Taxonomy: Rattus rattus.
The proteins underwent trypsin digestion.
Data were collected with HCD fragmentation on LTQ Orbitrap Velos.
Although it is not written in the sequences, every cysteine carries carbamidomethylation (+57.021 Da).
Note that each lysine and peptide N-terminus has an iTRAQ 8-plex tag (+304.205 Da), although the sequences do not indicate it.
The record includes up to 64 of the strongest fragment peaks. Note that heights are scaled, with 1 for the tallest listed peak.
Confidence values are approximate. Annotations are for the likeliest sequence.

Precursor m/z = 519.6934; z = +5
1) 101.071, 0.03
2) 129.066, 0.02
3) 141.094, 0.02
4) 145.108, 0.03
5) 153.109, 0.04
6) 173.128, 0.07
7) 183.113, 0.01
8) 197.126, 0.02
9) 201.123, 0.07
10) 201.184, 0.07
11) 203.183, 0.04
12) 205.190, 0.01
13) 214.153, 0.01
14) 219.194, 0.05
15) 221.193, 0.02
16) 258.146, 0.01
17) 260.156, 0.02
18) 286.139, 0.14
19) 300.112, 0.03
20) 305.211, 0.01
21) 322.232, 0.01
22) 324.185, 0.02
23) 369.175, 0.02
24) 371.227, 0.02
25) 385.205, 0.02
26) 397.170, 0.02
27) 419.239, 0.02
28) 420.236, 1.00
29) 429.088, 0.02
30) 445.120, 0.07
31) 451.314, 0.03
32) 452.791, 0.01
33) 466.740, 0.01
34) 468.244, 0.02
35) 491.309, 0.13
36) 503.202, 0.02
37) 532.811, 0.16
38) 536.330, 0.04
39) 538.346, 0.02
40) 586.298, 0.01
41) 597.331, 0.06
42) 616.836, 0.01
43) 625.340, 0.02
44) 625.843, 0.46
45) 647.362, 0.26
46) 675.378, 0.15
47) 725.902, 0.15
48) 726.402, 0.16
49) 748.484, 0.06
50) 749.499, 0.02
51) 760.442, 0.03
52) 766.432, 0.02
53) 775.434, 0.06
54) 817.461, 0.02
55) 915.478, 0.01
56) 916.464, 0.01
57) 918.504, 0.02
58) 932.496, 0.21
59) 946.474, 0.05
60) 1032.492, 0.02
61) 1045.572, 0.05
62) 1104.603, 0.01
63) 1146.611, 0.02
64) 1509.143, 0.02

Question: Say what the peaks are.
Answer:
| m/z | ion |
|---|---|
| 451.314 | y1 +K |
| 538.346 | y2 +S |
| 748.484 | y4 +PL |
| 452.791 | y5++ +R |
| 532.811 | y6++ +C |
| 597.331 | y7++ +E |
| 625.843 | y8++ +G |
| 675.378 | y9++ +V |
| 725.902 | y10++ +T |
| 775.434 | y11++ +V |
| 420.236 | b1 +D |
| 647.362 | b3 +VQ |
| 760.442 | b4 +I |
| 817.461 | b5 +G |
| 932.496 | b6 +D |
| 1045.572 | b7 +I |
| 616.836 | y8-H2O++ |
| 766.432 | y11-H2O++ |
| 915.478 | b6-NH3 |
| 491.309 | a2 |
| 173.128 | int. VT-CO |
| 183.113 | int. VT-H2O |
| 201.123 | int. VT |
| 258.146 | int. TVG |
| 286.139 | int. IGD |
| 385.205 | int. GDIV |
| 503.202 | int. GECR |
| 101.071 | imm(Q) |
| 305.211 | tag ion |
| 726.402 | y10++ M+1 |
| 749.499 | y4 M+1 |

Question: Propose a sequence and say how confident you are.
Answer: DVQIGDIVTVGECRPLSK 0.99

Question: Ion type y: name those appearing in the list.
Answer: y1, y2, y4, y5, y6, y7, y8, y9, y10 and y11.